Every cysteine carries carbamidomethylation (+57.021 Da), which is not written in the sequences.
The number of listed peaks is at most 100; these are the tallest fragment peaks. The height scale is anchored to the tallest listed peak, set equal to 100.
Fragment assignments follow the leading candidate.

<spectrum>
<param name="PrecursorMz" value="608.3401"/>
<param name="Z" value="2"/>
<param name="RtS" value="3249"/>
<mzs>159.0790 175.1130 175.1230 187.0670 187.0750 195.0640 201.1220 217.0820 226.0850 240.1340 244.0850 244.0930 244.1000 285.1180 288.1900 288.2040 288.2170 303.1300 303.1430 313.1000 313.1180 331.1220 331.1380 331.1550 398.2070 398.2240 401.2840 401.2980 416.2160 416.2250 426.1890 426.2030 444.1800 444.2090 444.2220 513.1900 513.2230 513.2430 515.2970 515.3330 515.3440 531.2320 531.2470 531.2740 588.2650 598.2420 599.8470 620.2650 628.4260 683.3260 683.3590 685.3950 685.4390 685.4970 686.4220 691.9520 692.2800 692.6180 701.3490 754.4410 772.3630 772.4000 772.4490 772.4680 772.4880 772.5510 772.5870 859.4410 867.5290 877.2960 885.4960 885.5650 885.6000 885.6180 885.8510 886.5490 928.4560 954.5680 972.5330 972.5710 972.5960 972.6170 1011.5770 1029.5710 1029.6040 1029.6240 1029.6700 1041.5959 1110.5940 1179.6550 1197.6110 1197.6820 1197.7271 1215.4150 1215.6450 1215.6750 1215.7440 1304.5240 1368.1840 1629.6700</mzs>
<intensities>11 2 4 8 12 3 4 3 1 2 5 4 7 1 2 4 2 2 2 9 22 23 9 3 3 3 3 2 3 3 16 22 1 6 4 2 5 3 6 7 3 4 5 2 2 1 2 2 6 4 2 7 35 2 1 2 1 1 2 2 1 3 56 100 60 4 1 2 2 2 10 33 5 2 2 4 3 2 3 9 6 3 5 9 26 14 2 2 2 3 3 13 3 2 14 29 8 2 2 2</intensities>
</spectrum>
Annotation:
288.2040,y_2
401.2840,y_3
515.3330,y_4
628.4260,y_5
685.4390,y_6
772.4680,y_7
885.5650,y_8
972.5960,y_9
1029.6040,y_10
515.2970,y_10^2
187.0750,b_2
244.0930,b_3
331.1220,b_4
444.2090,b_5
531.2470,b_6
588.2650,b_7
701.3490,b_8
928.4560,b_10
867.5290,y_8-H2O
954.5680,y_9-H2O
1011.5770,y_10-H2O
226.0850,b_3-H2O
313.1180,b_4-H2O
426.2030,b_5-H2O
513.2230,b_6-H2O
683.3260,b_8-H2O
159.0790,a_2
303.1300,a_4
416.2160,a_5
1215.6750,precursor
201.1220,internal SI
Putative IDs:
* DAGSISGLNILR (confidence 0.99)
Molecular formula: C51H90N16O18 | Intensity explained: 51% | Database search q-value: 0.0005 | Measured neutral mass: 1214.666 Da

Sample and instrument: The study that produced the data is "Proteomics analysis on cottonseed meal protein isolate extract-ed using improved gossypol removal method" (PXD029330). Species of origin: Gossypium hirsutum. The study developed an alkaline extraction with an acidified ethanol gossypol-removal step to make a cottonseed meal protein isolate fit for human food. Label-free shotgun proteomics compared the isolate before and after gossypol removal, with three biological replicates each. Digestibility fractions from an in vitro pepsin and trypsin/chymotrypsin assay were also profiled. The sample: material: cottonseed meal protein isolate; treatment: gossypol removal (phosphoric acid in ethanol). The digestion used trypsin. Analysis was carried out on TripleTOF 6600.